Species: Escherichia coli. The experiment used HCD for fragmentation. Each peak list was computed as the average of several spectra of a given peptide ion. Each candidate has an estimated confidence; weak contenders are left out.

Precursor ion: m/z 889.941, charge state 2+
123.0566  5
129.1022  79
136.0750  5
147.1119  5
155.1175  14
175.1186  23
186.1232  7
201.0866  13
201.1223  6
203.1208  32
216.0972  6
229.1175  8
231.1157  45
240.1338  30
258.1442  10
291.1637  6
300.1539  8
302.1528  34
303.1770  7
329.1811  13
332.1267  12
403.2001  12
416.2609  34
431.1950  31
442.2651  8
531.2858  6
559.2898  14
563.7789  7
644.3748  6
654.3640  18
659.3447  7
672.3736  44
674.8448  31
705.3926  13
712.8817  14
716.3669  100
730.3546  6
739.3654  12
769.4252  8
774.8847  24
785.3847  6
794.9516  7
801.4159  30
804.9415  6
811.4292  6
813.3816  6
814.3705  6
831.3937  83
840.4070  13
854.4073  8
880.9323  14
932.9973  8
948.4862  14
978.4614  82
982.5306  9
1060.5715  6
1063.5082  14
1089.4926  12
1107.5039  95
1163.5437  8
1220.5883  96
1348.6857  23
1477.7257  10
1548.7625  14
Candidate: VMAEKLEFN(deam)GQDLQR, probability 0.99
Bond coverage: 14 of 14
Marked peaks: 175.1186 y1 +R | 303.1770 y2 +Q | 416.2609 y3 +L | 531.2858 y4 +D | 659.3447 y5 +Q | 716.3669 y6 +G | 831.3937 y7 +N(deam) | 978.4614 y8 +F | 1107.5039 y9 +E | 1220.5883 y10 +L | 1348.6857 y11 +K | 674.8448 y11^2 | 1477.7257 y12 +E | 739.3654 y12^2 | 1548.7625 y13 +A | 774.8847 y13^2 | 840.4070 y14^2 +M | 231.1157 b2 +VM | 302.1528 b3 +A | 431.1950 b4 +E | 559.2898 b5 +K | 672.3736 b6 +L | 801.4159 b7 +E | 948.4862 b8 +F | 1063.5082 b9 +N(deam) | 813.3816 y7-18 | 814.3705 y7-17 | 1089.4926 y9-18 | 654.3640 b6-18 | 203.1208 a2 | 403.2001 a4 | 644.3748 a6 | 880.9323 p-18^2 | 201.0866 int AE | 201.1223 int DL-28 | 229.1175 int DL | 240.1338 int EK-18 | 258.1442 int EK | 329.1811 int AEK | 332.1267 int MAE | 442.2651 int AEKL